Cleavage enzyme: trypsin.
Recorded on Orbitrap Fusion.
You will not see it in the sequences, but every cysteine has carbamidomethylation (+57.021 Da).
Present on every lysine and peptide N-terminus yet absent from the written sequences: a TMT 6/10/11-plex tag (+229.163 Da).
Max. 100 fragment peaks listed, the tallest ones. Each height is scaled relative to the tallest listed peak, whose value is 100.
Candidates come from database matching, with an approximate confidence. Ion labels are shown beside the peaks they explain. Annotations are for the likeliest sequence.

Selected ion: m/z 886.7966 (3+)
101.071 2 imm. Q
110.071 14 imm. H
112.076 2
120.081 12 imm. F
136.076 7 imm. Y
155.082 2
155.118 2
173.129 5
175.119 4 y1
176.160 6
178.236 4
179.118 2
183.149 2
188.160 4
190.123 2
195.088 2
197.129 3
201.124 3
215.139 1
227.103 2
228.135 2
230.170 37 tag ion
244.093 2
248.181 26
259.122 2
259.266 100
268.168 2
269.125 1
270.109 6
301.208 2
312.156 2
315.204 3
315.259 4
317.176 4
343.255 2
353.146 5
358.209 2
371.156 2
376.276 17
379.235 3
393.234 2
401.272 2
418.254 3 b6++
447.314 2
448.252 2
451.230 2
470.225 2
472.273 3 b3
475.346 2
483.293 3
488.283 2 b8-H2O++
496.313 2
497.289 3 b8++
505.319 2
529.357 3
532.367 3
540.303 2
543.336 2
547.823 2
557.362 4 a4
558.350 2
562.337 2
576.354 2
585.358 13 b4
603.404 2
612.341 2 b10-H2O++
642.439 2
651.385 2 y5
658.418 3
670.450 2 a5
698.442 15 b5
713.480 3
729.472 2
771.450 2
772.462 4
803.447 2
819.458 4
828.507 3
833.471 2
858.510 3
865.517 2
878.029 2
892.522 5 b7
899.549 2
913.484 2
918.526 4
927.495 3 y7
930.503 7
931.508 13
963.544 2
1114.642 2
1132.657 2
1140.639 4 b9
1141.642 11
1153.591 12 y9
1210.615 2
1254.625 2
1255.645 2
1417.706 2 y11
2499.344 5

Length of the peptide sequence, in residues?
It has 21 residues.

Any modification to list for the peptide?
None to report.

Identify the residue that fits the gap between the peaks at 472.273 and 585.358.
Peak-to-peak difference 113.085; matches leucine or isoleucine (L/I), residue mass 113.084.

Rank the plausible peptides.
{"GQGLLHGTFTYTPEFELLSYR": 0.99}